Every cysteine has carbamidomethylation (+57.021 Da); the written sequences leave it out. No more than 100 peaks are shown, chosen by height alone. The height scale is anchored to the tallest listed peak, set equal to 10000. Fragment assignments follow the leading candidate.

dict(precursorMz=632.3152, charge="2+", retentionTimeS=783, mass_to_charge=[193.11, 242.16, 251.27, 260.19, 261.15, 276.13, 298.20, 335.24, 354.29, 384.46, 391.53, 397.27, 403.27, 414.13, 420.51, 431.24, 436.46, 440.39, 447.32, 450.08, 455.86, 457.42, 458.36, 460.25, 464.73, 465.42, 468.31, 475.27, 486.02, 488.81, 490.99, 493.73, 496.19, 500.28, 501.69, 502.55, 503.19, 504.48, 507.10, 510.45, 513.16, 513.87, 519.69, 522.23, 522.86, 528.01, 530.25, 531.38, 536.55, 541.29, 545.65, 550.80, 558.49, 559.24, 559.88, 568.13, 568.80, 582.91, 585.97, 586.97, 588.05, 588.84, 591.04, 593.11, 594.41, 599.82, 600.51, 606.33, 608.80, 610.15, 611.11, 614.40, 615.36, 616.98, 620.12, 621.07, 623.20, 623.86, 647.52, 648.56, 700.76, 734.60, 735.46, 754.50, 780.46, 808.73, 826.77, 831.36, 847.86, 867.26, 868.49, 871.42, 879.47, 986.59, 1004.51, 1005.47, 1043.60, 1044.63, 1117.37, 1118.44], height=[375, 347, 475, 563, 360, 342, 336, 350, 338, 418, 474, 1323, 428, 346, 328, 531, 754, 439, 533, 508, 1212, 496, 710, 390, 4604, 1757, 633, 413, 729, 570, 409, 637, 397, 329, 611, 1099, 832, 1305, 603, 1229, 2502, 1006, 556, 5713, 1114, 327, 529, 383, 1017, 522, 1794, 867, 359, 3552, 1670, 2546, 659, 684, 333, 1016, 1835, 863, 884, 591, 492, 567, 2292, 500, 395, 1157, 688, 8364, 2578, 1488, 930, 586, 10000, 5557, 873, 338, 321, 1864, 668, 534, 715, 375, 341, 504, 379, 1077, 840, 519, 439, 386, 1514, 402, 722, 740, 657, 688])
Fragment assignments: y2 +IK = 260.19 | y3 +H = 397.27 | y4 +I = 510.45 | y5 +H = 647.52 | y6 +S = 734.60 | y8 2+ +GH = 464.73 | y9 +N[Deamidated] = 1043.60 | y9 2+ = 522.23 | b5 = 530.25 | b8 +SHI = 867.26 | b9 +H = 1004.51 | b10 2+ +I = 559.24 | b5-NH3 = 513.16 | a2 = 193.11 | p-H2O 2+ = 623.20 | y5 isotope = 648.56 | y6 isotope = 735.46 | b9 isotope = 1005.47
Assignment: GYN[Deamidated]GHSHIHIK [0.95]
PTMs: deamidation on N3 | Chemical formula: C56H82N18O16 | Precursor error: +0.2 ppm | Matched intensity: 34% | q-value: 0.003 | Source protein: Rhamnogalacturonase A/B/Epimerase-like pectate lyase domain-containing protein (NWMN_1855, A0A0H3KHK9) | Taxon: Staphylococcus aureus | Order taken from the database: G1-Y2, G4-H5

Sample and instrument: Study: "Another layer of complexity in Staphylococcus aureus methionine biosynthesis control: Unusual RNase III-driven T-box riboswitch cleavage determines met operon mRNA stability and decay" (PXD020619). Sample organism: Staphylococcus aureus subsp. aureus str. Newman. Sample conditions: strain: Newman; material: cells; medium: chemically defined medium without methionine; treatment: methionine addition after methionine deprivation; dose: 10 mM methionine; time: 240 min after methionine addition; method: Orbitrap Elite, label-free. Digestion of the proteins employed trypsin. Fragmentation technique: CID. Expect fragment mass errors of up to 0.5 m/z.